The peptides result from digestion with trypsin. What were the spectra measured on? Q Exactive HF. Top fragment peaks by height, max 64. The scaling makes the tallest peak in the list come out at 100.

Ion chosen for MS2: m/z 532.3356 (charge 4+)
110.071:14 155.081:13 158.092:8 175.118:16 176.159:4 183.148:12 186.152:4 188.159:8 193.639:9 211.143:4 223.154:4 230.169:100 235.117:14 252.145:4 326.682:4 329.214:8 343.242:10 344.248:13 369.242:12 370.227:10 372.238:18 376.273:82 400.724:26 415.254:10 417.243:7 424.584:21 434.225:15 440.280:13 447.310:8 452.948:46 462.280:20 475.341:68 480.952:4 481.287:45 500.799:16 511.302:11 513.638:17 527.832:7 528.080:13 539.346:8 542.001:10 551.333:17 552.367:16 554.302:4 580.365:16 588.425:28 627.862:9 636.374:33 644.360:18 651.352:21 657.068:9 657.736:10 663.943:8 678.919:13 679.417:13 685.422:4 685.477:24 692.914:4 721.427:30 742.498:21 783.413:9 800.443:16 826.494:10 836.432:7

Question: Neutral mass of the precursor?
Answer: 2125.313 Da. Working: subtract the proton mass 1.00728 from the m/z, then multiply by 4.

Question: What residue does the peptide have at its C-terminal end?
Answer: It is lysine (K).

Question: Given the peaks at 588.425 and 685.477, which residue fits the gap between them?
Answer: The residue mass of proline (P) is 97.053, which matches the gap of 97.052.

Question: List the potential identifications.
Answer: (+229.16)-RAVEDK(+229.16)NIGPLVK(+229.16) [99%]

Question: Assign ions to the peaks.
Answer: 155.081 [int. GP], 183.148 [int. PL-CO], 193.639 [b1++], 211.143 [int. PL], 230.169 [intact tag], 343.242 [y4++], 376.273 [y1+], 400.724 [b5++], 424.584 [b7+++], 440.280 [b2-NH3+], 462.280 [b8+++], 475.341 [y2+], 481.287 [b9+++], 513.638 [b10+++], 527.832 [precursor-H2O++++], 528.080 [precursor-NH3++++], 539.346 [b3-NH3+], 551.333 [b11+++], 588.425 [y3+], 627.862 [b7-NH3++], 636.374 [b7++], 663.943 [y8++], 685.422 [b4+], 685.477 [y4+], 692.914 [b8++], 721.427 [b9++], 742.498 [y5+], 783.413 [b5-NH3+], 800.443 [b5+], 826.494 [b11++]
Probably co-isolated: (+229.16)-M(+15.99)GPLINAPHLER, charge 3, m/z 531.63; its peaks: 175.118 [y1+], 417.243 [y3+], 434.225 [b2+], 554.302 [y4+], 644.360 [b4+], 651.352 [y5+], 836.432 [y7+]